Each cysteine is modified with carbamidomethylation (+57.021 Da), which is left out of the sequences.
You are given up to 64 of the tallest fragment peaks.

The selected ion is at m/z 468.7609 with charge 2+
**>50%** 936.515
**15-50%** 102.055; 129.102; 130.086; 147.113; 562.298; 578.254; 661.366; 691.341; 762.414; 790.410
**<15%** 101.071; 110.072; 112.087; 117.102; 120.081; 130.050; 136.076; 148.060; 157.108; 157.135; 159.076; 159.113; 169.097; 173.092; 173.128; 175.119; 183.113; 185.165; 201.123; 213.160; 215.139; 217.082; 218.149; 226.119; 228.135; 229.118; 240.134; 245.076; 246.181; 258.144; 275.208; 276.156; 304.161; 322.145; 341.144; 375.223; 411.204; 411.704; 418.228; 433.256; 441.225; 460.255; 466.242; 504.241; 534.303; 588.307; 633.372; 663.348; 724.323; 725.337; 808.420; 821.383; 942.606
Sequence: RLYEVEK - 98%
Modified residues: none
Chemical formula: C42H69N11O13
Monoisotopic mass: 935.5076 Da
Precursor error: -0.4 ppm
Share of listed intensity explained: 67%
Bonds covered: 4 of 6
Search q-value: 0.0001
Source protein: Apolipoprotein Bb, tandem duplicate 1 isoform X1 (apobb.1, A0A8M2B7H0)
Protein positions: 433-439
Species: Danio rerio
Measured neutral mass: 935.507 Da
Explained peaks: 147.113 -> y1+, 276.156 -> y2+, 375.223 -> y3+, 433.256 -> b3+, 562.298 -> b4+, 661.366 -> b5+, 790.410 -> b6+, 129.102 -> y1-H2O+, 130.086 -> y1-NH3+, 258.144 -> y2-H2O+, 534.303 -> a4+, 633.372 -> a5+, 762.414 -> a6+, 936.515 -> p+, 102.055 -> E immonium, 112.087 -> R-NH3 immonium, 136.076 -> Y immonium

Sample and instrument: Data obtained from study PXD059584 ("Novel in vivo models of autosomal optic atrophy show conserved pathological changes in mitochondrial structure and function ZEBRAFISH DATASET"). Organism: Danio rerio. The sample: material: larval heads. Digestion of the proteins employed trypsin. The spectra were recorded on Q Exactive. The software merged each recognised isotope cluster into one peak at charge 1.